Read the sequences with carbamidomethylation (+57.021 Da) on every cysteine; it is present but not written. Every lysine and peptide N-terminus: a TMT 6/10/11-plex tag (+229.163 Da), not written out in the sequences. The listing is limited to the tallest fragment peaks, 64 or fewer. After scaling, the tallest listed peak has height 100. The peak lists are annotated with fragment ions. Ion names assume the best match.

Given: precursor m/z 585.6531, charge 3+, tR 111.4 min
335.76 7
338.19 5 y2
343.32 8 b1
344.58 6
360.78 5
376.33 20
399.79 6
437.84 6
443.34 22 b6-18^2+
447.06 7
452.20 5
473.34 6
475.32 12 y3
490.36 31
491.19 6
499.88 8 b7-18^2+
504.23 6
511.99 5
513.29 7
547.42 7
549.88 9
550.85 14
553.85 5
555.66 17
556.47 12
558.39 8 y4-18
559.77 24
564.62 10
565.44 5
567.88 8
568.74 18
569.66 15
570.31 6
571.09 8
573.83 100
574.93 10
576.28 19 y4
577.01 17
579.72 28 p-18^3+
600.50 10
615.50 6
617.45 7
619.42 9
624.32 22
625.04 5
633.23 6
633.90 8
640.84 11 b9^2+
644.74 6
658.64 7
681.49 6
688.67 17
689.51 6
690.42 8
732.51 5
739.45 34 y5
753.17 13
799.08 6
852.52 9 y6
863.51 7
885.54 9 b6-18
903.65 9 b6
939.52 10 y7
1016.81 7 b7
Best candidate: LPFTQSIYTHYR [98%]
PTMs: only the fixed ones | Chemical formula: C80[13C]4H124N19[15N]O21 | Precursor error: +1.2 ppm | Bond coverage: 7 of 11 | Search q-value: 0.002 | Organism: Homo sapiens

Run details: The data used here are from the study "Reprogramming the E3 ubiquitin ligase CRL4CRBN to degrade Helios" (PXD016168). Source species: Homo sapiens. The sample: run type: fraction series; strain: Jurkat; material: cells; health: T-cell acute lymphoblastic leukemia cell line; time: 4 hours; tmt channels: vehicle (DMSO) x3, ALV1 1 µM, ALV2 1 µM; fraction: 18. Enzyme: trypsin. Which instrument and fragmentation? Orbitrap Fusion Lumos and CID. Fragment masses are of low resolution, good to about 0.5 m/z.